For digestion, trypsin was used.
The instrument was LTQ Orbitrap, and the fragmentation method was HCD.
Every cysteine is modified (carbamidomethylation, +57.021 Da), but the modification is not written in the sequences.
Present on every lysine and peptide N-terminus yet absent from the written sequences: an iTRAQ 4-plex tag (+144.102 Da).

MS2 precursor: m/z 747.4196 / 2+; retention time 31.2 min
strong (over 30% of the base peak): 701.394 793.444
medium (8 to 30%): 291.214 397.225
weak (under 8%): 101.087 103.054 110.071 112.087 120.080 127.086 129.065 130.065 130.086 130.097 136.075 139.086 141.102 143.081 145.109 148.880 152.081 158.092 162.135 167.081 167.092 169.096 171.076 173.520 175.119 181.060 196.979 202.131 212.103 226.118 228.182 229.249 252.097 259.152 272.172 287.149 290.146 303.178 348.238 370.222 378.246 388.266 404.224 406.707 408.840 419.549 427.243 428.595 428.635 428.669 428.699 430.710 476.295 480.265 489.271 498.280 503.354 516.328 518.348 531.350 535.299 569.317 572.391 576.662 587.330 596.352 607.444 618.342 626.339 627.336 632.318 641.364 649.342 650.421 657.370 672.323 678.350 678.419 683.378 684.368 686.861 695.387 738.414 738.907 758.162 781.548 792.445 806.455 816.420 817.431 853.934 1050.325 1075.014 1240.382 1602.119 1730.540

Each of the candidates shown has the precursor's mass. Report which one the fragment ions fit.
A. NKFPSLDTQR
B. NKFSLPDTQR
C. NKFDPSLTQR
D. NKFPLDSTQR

C, peptide NKFDPSLTQR.

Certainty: 99%
Peak assignments: 175.119: y1, 303.178: y2, 404.224: y3, 701.394: y6, 816.420: y7, 618.342: y9++, 259.152: b1, 531.350: b2, 678.419: b3, 793.444: b4, 489.271: b6++, 158.092: y1-NH3, 683.378: y6-H2O, 684.368: y6-NH3, 480.265: b6-H2O++, 587.330: b8-H2O++, 503.354: a2, 650.421: a3, 738.414: p-H2O++, 738.907: p-NH3++, 535.299: int. KFD, 112.087: imm R-NH3, 120.080: imm F, 145.109: tag ion